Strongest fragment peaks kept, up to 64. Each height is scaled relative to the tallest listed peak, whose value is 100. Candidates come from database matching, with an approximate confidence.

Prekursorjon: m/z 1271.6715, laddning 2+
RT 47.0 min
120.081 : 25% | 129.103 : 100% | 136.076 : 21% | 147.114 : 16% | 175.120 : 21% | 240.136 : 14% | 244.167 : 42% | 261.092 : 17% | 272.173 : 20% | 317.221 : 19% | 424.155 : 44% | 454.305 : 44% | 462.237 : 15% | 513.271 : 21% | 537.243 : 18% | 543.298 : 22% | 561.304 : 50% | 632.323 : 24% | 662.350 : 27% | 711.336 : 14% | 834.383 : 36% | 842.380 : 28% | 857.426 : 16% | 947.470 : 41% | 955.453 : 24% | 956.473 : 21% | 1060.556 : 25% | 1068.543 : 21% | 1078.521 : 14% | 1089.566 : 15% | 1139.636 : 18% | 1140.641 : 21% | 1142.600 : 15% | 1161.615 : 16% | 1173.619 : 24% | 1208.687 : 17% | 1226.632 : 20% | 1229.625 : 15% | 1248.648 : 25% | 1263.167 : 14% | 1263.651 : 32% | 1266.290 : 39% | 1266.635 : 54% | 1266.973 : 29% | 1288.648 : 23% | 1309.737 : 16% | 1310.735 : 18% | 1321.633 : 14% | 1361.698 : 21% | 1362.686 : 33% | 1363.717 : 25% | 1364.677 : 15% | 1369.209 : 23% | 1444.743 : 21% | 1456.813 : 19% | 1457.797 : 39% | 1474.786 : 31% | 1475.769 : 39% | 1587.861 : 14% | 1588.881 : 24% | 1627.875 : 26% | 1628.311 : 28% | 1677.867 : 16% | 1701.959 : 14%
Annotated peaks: 147.114 y1+ +K, 317.221 y3+ +AV, 662.350 y6+ +TED, 1089.566 y10+, 1361.698 y13+ +NSA, 1474.786 y14+ +L, 1587.861 y15+ +L, 261.092 b2+ +ME, 424.155 b3+ +Y, 537.243 b4+ +I, 842.380 b7+ +YAA, 955.453 b8+ +L, 1068.543 b9+ +L, 129.103 y1-H2O+, 1142.600 y11-H2O+, 1229.625 y12-H2O+, 1364.677 b12-H2O+, 1263.167 parent-NH3++, 454.305 LLLN internal, 136.076 Imm-Y
Top candidate: MEYIYAALLLNSAGKEITEDAVK
Assignment confidence: 90%
Could also be: n/a
PTMs: none; Formula: C114H184N26O37S; Theoretical neutral mass: 2541.3036 Da; Explained intensity: 32%; Backbone bonds with an ion: 11 of 22; Taxon: Methanococcus maripaludis

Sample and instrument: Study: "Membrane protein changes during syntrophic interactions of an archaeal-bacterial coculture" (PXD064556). Species in the dataset: Nitratidesulfovibrio vulgaris str. Hildenborough and Methanococcus maripaludis S2. Recorded for this sample: material: whole cells; medium: CCMA medium, anaerobic, 37 °C; time: stationary phase. The peptides come from proteins digested with trypsin. Instrument: Orbitrap Exploris 480, HCD.